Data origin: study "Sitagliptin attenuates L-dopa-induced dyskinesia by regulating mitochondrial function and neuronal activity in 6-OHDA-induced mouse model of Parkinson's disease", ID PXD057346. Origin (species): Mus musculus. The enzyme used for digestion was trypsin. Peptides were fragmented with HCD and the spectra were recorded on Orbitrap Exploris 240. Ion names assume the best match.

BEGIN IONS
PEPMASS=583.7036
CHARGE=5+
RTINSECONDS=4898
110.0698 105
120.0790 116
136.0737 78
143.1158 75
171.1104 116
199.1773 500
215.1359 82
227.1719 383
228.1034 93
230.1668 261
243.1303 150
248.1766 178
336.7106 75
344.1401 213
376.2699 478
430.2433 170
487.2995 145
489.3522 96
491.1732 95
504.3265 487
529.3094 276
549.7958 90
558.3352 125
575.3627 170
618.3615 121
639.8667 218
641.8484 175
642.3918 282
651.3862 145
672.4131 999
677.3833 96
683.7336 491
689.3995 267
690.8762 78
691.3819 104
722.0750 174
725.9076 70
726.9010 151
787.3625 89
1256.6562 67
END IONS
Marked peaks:
376.27  y1
504.33  y2
575.36  y3
672.41  y4
336.71  y4 2+
227.17  b2
487.30  y2-NH3
558.34  y3-NH3
199.18  a2
215.14  internal IE-CO
243.13  internal IE
344.14  internal IDD
230.17  whole tag
Best candidate: LLIEM[+15.9949]EQRLEQGQAIDDLMPAQK[+229.1629]
Chance of being right: 40%
Also possible: LLIEMEQRLEQGQAIDDLM[+15.9949]PAQK[+229.1629] - 20%
The peaks do not settle the modification site.
Measured neutral mass: 2913.482 Da